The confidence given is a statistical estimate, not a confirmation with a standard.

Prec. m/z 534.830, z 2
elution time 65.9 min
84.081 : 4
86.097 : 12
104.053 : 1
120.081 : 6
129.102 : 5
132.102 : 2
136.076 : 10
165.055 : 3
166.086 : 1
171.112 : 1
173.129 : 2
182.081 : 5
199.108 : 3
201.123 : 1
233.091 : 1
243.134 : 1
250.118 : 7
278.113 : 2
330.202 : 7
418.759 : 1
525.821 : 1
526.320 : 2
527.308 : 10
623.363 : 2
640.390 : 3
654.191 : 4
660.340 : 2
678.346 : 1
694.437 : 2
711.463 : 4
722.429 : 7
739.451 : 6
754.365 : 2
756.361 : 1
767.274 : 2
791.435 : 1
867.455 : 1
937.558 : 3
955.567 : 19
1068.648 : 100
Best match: RVRDIVPTL, 0.99
Bond coverage: 5 of 8 | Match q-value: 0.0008 | Protein match: 2-hydroxyacyl-CoA lyase 2 (ILVBL, A1L0T0) | Taxon: Homo sapiens | Order not shown by the fragments: R1-D4
Annotation:
132.102,y1
330.202,y3
527.308,b4
640.390,b5
739.451,b6
418.759,b7(2+)
937.558,b8
623.363,b5-NH3
722.429,b6-NH3
711.463,a6
525.821,precursor-H2O(2+)
526.320,precursor-NH3(2+)
1068.648,precursor
86.097,immonium L/I

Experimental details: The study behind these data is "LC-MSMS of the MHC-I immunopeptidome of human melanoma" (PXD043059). The analysed material came from Homo sapiens. Sample conditions: extract: MHC class I immunoprecipitated peptides. There was no protease digestion in this experiment. Mass spectrometer used: orbitrap.